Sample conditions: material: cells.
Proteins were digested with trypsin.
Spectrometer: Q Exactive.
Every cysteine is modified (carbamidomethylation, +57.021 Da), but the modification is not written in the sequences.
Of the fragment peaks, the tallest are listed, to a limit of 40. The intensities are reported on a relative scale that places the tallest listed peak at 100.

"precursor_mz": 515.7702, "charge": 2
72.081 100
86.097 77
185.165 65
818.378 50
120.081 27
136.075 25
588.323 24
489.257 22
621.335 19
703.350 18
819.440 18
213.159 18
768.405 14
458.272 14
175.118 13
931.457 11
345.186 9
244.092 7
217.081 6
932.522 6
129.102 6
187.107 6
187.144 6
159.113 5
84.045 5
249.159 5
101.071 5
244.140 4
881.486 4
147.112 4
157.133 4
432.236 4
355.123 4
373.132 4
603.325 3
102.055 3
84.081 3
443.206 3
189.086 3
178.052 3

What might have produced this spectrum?
1. VLDDVGAWR (99%)

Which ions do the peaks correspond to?
72.08: immonium V
86.10: immonium L/I
185.17: a2
818.38: y7
588.32: y5
489.26: y4
703.35: y6
213.16: b2
175.12: y1
931.46: y8
432.24: y3

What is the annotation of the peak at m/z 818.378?
The ion observed at m/z 818.378 is y7. It represents the last 7 residues (DDVGAWR), charge 1+.

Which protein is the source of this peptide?
Adenosylcobinamide kinase (RAM_36155, A0A9R0UC99), residues 128 to 136.

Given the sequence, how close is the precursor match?
The deviation from the calculated m/z of 515.7694 is +1.5 ppm.